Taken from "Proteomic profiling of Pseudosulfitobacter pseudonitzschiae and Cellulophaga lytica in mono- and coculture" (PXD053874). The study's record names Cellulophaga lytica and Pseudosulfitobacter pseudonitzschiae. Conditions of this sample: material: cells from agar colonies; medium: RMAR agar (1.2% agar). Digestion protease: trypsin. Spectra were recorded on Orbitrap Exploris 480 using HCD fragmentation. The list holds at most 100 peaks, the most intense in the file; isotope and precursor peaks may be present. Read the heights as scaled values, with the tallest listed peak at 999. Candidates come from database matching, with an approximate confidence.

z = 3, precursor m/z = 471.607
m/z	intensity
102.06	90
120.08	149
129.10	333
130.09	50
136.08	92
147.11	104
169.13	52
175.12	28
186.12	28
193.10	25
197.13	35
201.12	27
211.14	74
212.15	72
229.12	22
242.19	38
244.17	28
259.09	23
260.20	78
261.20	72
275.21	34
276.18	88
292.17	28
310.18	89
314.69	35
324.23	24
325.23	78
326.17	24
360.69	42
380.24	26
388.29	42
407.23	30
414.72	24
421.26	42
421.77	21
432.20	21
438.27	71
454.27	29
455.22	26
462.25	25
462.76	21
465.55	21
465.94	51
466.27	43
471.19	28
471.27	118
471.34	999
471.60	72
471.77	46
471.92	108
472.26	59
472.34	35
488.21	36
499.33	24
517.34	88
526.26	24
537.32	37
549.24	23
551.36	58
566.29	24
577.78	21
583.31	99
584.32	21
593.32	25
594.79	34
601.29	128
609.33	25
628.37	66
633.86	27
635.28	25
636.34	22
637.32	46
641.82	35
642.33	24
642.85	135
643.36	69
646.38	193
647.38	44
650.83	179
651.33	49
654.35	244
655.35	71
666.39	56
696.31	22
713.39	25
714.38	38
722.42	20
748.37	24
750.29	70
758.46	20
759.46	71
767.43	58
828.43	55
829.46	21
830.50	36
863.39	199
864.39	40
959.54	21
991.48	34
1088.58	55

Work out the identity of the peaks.
147.11: y(1), 275.21: y(2), 388.29: y(3), 517.34: y(4), 646.38: y(5), 759.46: y(6), 380.24: y(6)^2+, 830.50: y(7), 959.54: y(8), 1088.58: y(9), 642.85: y(11)^2+, 454.27: b(4), 583.31: b(5), 654.35: b(6), 767.43: b(7), 633.86: b(11)^2+, 129.10: y(1)-H2O, 130.09: y(1)-NH3, 499.33: y(4)-H2O, 628.37: y(5)-H2O, 314.69: y(5)-H2O^2+, 407.23: y(7)-NH3^2+, 566.29: b(5)-NH3, 636.34: b(6)-H2O, 637.32: b(6)-NH3, 465.94: precursor-NH3^3+, 471.60: precursor^3+, 326.17: int PVE, 526.26: int PVEEA, 102.06: E immonium, 466.27: precursor-NH3^3+ isotope, 584.32: b(5) isotope, 643.36: y(11)^2+ isotope, 647.38: y(5) isotope, 655.35: b(6) isotope

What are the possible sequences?
KPVEEALEELKK 99%
Probable second peptide in the scan: IDRTDFDIKYK [z=3] - 229.12: b(2), 310.18: y(2), 438.27: y(3), 551.36: y(4), 601.29: b(5), 666.39: y(5), 748.37: b(6), 863.39: b(7)